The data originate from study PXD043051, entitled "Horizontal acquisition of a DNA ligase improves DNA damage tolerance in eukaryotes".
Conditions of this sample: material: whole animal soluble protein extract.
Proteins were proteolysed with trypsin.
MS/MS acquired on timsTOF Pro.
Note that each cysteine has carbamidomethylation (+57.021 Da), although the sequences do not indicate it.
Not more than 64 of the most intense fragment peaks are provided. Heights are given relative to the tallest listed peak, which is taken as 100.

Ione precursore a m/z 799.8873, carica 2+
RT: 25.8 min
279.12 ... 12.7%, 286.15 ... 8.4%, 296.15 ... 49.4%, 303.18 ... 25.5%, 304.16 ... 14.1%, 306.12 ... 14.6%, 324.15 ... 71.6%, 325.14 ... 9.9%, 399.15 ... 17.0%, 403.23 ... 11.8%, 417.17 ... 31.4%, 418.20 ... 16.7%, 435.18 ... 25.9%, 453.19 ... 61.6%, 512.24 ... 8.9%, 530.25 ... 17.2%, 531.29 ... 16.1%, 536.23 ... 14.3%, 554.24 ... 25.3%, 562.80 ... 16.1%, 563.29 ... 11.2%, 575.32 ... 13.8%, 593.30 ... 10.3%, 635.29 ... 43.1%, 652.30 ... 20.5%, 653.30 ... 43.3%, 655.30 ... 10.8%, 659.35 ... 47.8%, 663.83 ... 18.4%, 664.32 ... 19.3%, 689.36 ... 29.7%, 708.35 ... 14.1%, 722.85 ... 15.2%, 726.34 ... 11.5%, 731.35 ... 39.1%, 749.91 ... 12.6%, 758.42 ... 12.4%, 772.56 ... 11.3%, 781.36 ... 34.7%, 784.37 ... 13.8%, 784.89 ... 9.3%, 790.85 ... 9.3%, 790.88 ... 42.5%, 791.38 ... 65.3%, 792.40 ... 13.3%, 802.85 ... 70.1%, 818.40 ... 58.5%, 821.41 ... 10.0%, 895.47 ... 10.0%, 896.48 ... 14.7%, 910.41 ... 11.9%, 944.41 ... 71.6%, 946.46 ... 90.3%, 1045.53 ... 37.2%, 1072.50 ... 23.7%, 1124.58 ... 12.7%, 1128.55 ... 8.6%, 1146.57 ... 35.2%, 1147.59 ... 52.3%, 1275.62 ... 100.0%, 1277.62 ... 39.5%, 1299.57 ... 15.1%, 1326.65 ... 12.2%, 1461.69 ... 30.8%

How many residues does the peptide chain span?
Residues: 13.

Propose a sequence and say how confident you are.
HWETVQENATVER
Estimated confidence: 0.99

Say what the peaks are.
{"y11": 1275.62, "y8": 946.46, "b2": 324.15, "precursor-17^2": 791.38, "b3": 453.19, "y7": 818.40, "a2": 296.15, "b5": 653.30, "b5-18": 635.29, "precursor-18^2": 790.88, "y12^2": 731.35, "y9": 1045.53, "y10": 1146.57, "b6": 781.36, "y12": 1461.69, "y6": 689.36, "b3-18": 435.18, "b4": 554.24, "y12-17^2": 722.85, "b4-18": 536.23, "y2": 304.16, "y5": 575.32, "b7": 910.41, "y3": 403.23, "y10-18": 1128.55, "y2-18": 286.15}

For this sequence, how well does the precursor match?
Theory gives m/z 799.8815; the error is then +7.2 ppm.

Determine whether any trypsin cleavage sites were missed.
Count: 0.

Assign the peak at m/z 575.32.
Peak at m/z 575.32, assigned y5: the last 5 residues (ATVER), charge 1+.

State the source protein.
Uncharacterized protein (EDS130_LOCUS8738, A0A813Y4E3, Adineta ricciae), residues 381 to 393; the same sequence is also encoded elsewhere (other genes: 1).